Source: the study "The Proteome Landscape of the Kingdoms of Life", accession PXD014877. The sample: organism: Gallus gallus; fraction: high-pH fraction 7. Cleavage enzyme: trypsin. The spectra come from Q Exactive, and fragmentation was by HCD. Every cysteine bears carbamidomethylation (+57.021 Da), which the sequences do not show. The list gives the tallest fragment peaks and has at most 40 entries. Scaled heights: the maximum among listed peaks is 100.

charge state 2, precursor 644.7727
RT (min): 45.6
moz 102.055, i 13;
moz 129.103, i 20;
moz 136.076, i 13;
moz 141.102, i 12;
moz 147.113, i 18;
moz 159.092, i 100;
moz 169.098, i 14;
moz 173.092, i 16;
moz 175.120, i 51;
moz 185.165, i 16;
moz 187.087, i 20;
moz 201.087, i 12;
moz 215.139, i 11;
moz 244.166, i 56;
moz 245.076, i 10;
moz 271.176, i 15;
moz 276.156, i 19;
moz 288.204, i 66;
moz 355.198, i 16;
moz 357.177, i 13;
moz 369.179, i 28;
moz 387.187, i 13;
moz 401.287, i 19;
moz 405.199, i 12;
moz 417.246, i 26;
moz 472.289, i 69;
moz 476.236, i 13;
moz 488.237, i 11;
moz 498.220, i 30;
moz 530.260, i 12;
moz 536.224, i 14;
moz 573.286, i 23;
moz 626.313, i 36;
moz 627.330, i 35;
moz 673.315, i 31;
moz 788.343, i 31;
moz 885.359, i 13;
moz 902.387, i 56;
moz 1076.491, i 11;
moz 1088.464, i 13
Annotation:
  159.092 W immonium
  902.387 y8
  244.166 y2
  673.315 y6
  788.343 y7
  129.103 y1-H2O
  147.113 y1
  173.092 a2
  355.198 y3-H2O
  536.224 y9-NH3^2+
  885.359 y8-NH3
  102.055 a1
  1088.464 y9
  201.087 b2
  488.237 y4
Best match: EAWNDGQDEPK
P(correct): 99%
Competing matches: none found
Formula: C54H77N15O22; Calculated monoisotopic mass: 1287.5368 Da; Bond coverage: 7 of 10; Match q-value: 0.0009; Taxon: Gallus gallus; Neutral mass: 1287.531 Da